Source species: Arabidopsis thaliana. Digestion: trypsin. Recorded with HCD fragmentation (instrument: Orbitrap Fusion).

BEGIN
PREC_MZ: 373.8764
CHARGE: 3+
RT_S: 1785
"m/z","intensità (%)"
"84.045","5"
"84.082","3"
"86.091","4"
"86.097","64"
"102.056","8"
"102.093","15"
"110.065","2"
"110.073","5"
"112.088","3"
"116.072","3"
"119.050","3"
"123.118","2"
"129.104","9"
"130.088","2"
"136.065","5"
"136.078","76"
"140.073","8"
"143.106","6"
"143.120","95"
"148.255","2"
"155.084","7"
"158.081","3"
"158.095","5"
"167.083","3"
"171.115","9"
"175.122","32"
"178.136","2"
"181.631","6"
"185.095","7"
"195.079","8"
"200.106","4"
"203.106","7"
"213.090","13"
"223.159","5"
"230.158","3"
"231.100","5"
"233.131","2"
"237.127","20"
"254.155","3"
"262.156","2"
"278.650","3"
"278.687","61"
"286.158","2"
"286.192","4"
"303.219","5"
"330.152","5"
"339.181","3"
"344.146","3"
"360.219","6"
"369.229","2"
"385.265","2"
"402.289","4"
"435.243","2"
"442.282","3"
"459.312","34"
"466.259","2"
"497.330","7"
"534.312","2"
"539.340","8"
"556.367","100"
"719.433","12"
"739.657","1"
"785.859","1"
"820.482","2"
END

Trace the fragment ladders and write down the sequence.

From precursor m/z 373.8764 and charge 3+, the neutral mass comes to 1118.607 Da.

y series, read from the C-terminus, starting from water plus a proton (19.018):
y1 175.122: +156.104 = R
y2 303.219: +128.097 = K
y3 402.289: +99.070 = V
y4 459.312: +57.023 = G
y5 556.367: +97.055 = P
y6 719.433: +163.066 = Y
y7 820.482: +101.049 = T
MH+ minus the last y ion: 299.13 = an unresolved gap

That gives <299.13>TYPGVKR; these steps do not settle the rest.

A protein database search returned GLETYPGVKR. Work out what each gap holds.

GLE weighs 299.148, for the gap of 299.13.
Whole peptide: calculated 1118.608 Da, measured 1118.607.

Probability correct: 99%
Marked peaks:
175.122 y(1) +R
303.219 y(2) +K
402.289 y(3) +V
459.312 y(4) +G
230.158 y(4)++
556.367 y(5) +P
278.687 y(5)++
719.433 y(6) +Y
360.219 y(6)++
820.482 y(7) +T
171.115 b(2) +GL
158.095 y(1)-NH3
286.192 y(2)-NH3
385.265 y(3)-NH3
442.282 y(4)-NH3
539.340 y(5)-NH3
466.259 y(8)-H2O++
143.120 a(2)
155.084 internal-PG
203.106 internal-ET-CO
213.090 internal-ET-H2O
231.100 internal-ET
254.155 internal-PGV
84.045 imm. E-H2O
84.082 imm. K-NH3
86.097 imm. L/I
102.056 imm. E
112.088 imm. R-NH3
136.078 imm. Y